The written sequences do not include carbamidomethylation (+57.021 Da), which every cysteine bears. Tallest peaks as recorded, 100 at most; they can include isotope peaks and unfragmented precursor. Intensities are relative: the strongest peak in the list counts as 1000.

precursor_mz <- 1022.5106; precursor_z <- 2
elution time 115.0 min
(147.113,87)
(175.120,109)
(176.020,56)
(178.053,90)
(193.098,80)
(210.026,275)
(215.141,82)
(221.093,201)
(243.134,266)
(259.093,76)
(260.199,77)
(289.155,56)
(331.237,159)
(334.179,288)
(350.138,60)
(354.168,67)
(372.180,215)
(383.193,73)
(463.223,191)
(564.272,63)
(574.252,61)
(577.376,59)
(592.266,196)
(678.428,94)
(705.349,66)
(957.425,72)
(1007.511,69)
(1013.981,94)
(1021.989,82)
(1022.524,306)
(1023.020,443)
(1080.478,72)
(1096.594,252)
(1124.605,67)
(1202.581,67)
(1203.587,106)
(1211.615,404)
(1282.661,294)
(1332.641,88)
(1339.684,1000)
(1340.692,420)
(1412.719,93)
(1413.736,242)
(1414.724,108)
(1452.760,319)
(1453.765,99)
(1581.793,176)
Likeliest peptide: GYIEELGADSTTETFVAIK (0.99)
PTMs: none | Formula: C91H142N20O33 | Calculated monoisotopic mass: 2043.0048 Da | Error: +0.9 ppm | Share of listed intensity explained: 65% | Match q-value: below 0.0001
Interpreted peaks: 147.11 (y1); 193.10 (a2); 215.14 (int. IE-CO); 221.09 (b2); 243.13 (int. IE); 259.09 (int. EE); 260.20 (y2); 331.24 (y3); 334.18 (b3); 354.17 (int. IEE-H2O); 372.18 (int. IEE); 463.22 (b4); 564.27 (a5); 574.25 (b5-H2O); 577.38 (y5); 592.27 (b5); 678.43 (y6); 705.35 (b6); 1096.59 (y10); 1211.62 (y11); 1282.66 (y12); 1339.68 (y13); 1340.69 (y13 M+1); 1452.76 (y14); 1453.77 (y14 M+1)

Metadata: Peptides were generated by digestion with trypsin. The instrument in this experiment was Q Exactive.